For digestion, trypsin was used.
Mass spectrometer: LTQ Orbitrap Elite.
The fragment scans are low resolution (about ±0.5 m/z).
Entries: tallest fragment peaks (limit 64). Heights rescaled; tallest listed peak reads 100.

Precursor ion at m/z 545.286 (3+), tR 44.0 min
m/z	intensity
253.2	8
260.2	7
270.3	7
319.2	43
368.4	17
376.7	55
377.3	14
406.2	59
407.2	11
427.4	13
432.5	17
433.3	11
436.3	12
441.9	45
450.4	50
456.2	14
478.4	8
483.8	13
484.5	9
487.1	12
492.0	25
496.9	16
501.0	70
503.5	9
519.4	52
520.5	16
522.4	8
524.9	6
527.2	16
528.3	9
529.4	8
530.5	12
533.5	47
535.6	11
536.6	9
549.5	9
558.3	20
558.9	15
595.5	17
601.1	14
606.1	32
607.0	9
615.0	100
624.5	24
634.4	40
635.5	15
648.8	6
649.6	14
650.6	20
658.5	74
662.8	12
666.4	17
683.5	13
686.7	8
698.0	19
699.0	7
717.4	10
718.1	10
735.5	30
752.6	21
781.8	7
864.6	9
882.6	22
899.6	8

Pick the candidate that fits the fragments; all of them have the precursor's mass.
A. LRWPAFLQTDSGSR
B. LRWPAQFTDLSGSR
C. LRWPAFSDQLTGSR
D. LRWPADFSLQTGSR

LRWPAQFTDLSGSR, choice B. Matches among the b and y ions: 9 for A, 21 for B, 9 for C and 7 for D.

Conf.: 0.99
Fragment matches: y3 319.2, y4 406.2, y5 519.4, y5++ 260.2, y6 634.4, y7 735.5, y7++ 368.4, y8 882.6, y8++ 441.9, b2 270.3, b5 624.5, b6 752.6, b6++ 376.7, b7 899.6, b7++ 450.4, b8++ 501.0, b9++ 558.3, b10++ 615.0, b11++ 658.5, b2-NH3 253.2, b8-H2O++ 492.0, b9-H2O++ 549.5, b10-H2O++ 606.1, b11-H2O++ 649.6, y4 isotope 407.2, y5 isotope 520.5, y6 isotope 635.5